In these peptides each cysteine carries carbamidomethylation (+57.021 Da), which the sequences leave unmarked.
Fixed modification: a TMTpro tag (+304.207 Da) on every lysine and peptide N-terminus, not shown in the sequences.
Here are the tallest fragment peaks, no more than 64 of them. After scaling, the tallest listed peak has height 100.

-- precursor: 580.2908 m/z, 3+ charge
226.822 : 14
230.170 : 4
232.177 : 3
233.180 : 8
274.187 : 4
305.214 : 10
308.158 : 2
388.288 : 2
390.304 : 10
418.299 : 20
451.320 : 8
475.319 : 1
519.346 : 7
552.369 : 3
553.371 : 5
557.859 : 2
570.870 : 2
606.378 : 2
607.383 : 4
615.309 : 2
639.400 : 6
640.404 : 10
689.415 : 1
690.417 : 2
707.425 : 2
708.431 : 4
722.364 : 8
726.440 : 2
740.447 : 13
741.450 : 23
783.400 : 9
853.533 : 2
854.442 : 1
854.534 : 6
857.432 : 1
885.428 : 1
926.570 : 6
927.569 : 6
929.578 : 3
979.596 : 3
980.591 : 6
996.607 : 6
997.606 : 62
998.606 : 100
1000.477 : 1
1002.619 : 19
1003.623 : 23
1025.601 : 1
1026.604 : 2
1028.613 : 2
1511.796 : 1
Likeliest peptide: SADSGYAPAPEDVR
P(correct): 0.90
Modified residues: only the fixed ones
Monoisotopic mass: 1737.8494 Da
Mass error: +0.7 ppm
Matched intensity: 9%
Backbone bonds with an ion: 5 of 13
Source protein: Lipoprotein (Bd0803, Q6MPP5)
Position in protein: 24-37
Stretches of unproven order: S1-G5, P8-A9, P10-D12, V13-R14
Assignments: y2 at 274.187, cleaved tag at 305.214, y5^2+ at 308.158, y5 at 615.309, b5 at 722.364, y7 at 783.400, y8 at 854.442, a6 at 857.432, b6 at 885.428, y9-NH3 at 1000.477

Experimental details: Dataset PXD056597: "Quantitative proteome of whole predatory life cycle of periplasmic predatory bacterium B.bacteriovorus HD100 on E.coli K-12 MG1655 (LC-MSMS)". The specimen is from Bdellovibrio bacteriovorus HD100. Conditions of this sample: strain: HD100 and K-12 MG1655; material: cell pellet; genotype: wild type; medium: Ca/HEPES buffer. Proteins were subjected to digestion with trypsin. Tandem mass spectra were obtained on Orbitrap Fusion Lumos.